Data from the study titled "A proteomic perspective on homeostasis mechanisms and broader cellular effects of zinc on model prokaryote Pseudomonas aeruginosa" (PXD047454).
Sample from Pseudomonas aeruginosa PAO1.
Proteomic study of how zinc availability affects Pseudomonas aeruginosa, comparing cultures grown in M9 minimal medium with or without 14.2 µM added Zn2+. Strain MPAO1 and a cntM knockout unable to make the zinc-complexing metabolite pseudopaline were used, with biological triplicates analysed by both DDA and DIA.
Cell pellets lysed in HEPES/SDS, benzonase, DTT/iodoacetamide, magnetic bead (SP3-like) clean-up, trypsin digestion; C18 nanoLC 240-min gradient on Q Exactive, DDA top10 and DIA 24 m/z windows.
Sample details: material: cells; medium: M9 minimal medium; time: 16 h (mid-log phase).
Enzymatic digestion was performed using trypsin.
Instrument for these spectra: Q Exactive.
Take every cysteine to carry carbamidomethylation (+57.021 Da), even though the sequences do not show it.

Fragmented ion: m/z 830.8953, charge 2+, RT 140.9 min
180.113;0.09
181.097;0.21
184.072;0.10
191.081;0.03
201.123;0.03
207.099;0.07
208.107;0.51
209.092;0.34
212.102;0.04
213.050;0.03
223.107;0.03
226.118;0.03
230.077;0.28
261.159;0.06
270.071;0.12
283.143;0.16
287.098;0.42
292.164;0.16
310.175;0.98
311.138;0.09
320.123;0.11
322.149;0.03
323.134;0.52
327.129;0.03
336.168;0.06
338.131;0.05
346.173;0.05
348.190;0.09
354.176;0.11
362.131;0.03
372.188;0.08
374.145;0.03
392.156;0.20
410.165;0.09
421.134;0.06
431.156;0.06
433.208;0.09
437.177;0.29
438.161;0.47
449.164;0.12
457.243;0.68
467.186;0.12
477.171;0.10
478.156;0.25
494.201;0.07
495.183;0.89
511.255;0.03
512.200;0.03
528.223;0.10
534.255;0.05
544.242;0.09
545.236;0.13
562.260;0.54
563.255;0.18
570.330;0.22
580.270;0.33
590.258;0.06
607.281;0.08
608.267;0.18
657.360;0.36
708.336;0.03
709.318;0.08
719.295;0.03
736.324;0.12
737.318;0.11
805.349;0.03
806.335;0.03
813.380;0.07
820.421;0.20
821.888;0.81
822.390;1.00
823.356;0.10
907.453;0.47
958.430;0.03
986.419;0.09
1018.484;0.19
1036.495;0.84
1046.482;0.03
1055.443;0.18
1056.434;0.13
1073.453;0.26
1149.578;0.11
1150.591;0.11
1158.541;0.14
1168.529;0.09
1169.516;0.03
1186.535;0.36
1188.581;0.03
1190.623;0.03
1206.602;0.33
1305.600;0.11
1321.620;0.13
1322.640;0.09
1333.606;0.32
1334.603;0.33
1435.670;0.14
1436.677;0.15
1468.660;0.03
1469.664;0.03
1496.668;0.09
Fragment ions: 310.175 is y2; 457.243 is y3; 570.330 is y4; 657.360 is y5; 820.421 is y6; 907.453 is y7; 1036.495 is y8; 1149.578 is y9; 1206.602 is y10; 1321.620 is y11; 1435.670 is y12; 226.118 is b2; 292.164 is y2-H2O; 1018.484 is y8-H2O; 1188.581 is y10-H2O; 208.107 is b2-H2O; 209.092 is b2-NH3; 322.149 is b3-H2O; 323.134 is b3-NH3; 437.177 is b4-H2O; 438.161 is b4-NH3; 494.201 is b5-H2O; 495.183 is b5-NH3; 607.281 is b6-H2O; 608.267 is b6-NH3; 736.324 is b7-H2O; 823.356 is b8-H2O; 986.419 is b9-H2O; 1073.453 is b10-H2O; 1186.535 is b11-H2O; 1333.606 is b12-H2O; 1496.668 is b13-H2O; 821.888 is prec-H2O++; 201.123 is internal SL; 212.102 is internal PN; 230.077 is internal ND; 261.159 is internal LF; 283.143 is internal FY-CO; 287.098 is internal NDG; 311.138 is internal FY; 320.123 is internal SYS-H2O; 327.129 is internal PND; 338.131 is internal SYS; 348.190 is internal SLF; 511.255 is internal YSLF; 822.390 is prec-H2O++ isotope; 1150.591 is y9 isotope; 1334.603 is b12-H2O isotope; 1436.677 is y12 isotope
Putative IDs: {"QPNDGIESYSLFYK": "high"}
PTMs: none | Chemical formula: C76H109N17O25 | Intensity explained: 73% | Protein match: Lipid A deacylase PagL (pagL, Q9HVD1) | Location: 157-170 | Species: Pseudomonas aeruginosa | Stretches of unproven order: Q1-P2, Y13-K14